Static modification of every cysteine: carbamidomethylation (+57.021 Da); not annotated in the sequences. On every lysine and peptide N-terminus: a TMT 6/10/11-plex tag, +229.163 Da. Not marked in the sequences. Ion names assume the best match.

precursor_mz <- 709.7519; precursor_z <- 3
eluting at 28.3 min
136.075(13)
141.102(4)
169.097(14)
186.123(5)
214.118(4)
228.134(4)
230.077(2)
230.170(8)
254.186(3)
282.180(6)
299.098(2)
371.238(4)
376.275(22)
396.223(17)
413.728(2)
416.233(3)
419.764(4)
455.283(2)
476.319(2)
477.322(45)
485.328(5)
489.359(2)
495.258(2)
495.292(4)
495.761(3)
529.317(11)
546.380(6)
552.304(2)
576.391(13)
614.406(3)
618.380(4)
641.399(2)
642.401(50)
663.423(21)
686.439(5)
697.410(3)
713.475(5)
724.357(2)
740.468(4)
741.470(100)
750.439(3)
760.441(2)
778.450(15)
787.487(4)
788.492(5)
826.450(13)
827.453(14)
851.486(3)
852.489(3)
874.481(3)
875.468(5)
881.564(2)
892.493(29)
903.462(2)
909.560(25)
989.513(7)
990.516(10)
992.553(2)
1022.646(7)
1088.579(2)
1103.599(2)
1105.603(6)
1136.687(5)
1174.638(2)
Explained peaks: 376.28 y1+ +K, 477.32 y2+ +T, 576.39 y3+ +V, 663.42 y4+ +S, 778.45 y5+ +D, 892.49 y6+ +N, 1105.60 y8+ +NV, 416.23 b2+ +GE, 529.32 b3+ +L, 642.40 b4+ +L, 741.47 b5+ +V, 909.56 b7+ +PA, 1022.65 b8+ +I, 1136.69 b9+ +N, 760.44 y5-H2O+, 874.48 y6-H2O+, 875.47 y6-NH3+, 1088.58 y8-NH3+, 614.41 a4+, 713.48 a5+, 881.56 a7+, 141.10 int(PA-CO), 169.10 int(PA), 186.12 int(NV-CO), 214.12 int(NV), 228.13 int(IN), 230.08 int(ND), 282.18 int(PAI), 396.22 int(PAIN), 455.28 int(ELLV), 495.29 int(PAINV), 230.17 cleaved tag
Candidates, best first:
#1 GELLVPAINVNDSVTK [very strong, 99%]
Monoisotopic mass: 2126.2353 Da
Mass error: -0.7 ppm
Explained intensity: 76%
Cleavages seen: 13 of 15
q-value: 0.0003
Neutral mass: 2126.234 Da
Order not shown by the fragments: G1-E2, P6-A7
Likely co-fragmented peptide: IAAPDEYLAVTGM[Oxidation]GIK/3 at m/z 708.40, with 485.33 b3+, 489.36 y2+, 546.38 y3+, 697.41 b5+, 750.44 y5+, 826.45 b6+, 851.49 y6+, 989.51 b7+

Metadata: Taxonomy: Thermochaetoides thermophila. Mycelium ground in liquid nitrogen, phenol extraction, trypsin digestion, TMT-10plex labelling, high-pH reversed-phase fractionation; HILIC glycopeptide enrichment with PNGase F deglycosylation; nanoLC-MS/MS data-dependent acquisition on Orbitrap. Sample details: strain: CGMCC 3.17990; material: mycelium; medium: CCM medium; time: 3 days growth; temperature: 30, 50 and 55 °C mixed in one TMT set; fraction: 7. For digestion, trypsin was used. Fragmentation was carried out by HCD, with Q Exactive Plus as the instrument.